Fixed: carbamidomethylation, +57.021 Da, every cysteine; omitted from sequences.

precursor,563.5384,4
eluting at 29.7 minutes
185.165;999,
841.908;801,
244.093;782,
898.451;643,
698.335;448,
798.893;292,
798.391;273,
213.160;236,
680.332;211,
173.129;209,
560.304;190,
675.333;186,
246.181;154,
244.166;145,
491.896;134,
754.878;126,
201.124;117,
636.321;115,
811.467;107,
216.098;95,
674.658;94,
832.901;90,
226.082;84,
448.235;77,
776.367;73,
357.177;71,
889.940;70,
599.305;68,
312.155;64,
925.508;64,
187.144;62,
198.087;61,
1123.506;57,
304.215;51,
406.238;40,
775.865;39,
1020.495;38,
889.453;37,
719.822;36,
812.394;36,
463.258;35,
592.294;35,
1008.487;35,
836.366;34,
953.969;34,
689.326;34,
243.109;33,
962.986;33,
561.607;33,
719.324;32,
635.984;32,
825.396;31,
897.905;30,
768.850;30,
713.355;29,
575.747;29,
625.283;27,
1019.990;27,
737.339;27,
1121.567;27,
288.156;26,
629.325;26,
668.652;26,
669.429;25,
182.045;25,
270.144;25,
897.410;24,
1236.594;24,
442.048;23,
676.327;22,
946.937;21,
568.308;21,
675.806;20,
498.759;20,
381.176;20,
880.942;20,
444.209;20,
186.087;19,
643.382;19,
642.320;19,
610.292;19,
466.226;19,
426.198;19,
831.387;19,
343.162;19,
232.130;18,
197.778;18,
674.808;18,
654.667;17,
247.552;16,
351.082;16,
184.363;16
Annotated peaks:
185.165: a2
841.908: y15^2+
244.093: internal N(+0.98)Q
898.451: y16^2+
698.335: y12^2+
798.893: y14^2+ iso1
798.391: y14^2+
213.160: b2
680.332: y18^3+
173.129: internal LS-CO
560.304: y5
675.333: y6
246.181: y2
754.878: y13^2+
201.124: internal LS
216.098: internal NT
832.901: y15-H2O^2+
357.177: internal N(+0.98)QL
889.940: y16-NH3^2+
599.305: y16^3+
198.087: internal NT-H2O
1020.495: y18^2+ iso1
889.453: y16-H2O^2+
812.394: y7
592.294: y10^2+
953.969: y17-NH3^2+
689.326: y12-H2O^2+
561.607: y15^3+
713.355: y19^3+
1019.990: y18^2+
288.156: internal LSS
270.144: internal LSS-H2O
444.209: internal N(+0.98)QLS
186.087: internal GQ
343.162: y9^3+
Sequence: LVN(+0.98)QLSSLPDRNTHN(+0.98)GQEVK (0.80); LVNQ(+0.98)LSSLPDRNTHN(+0.98)GQEVK (0.15)
These differ only in where the modification sits.

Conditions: The sample is from Synechocystis sp. PCC 6803 substr. GT-I. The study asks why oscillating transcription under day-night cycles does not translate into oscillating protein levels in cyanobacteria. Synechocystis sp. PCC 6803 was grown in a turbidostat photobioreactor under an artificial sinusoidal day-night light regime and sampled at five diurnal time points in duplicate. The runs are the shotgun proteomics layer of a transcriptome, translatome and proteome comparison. The sample: strain: PCC 6803 substrain GT-I; material: cells; medium: BG-11; setting: turbidostat photobioreactor, artificial day-night light regime, 7% CO2. Protease used: trypsin. Instrument: Q Exactive HF (fragmentation by HCD).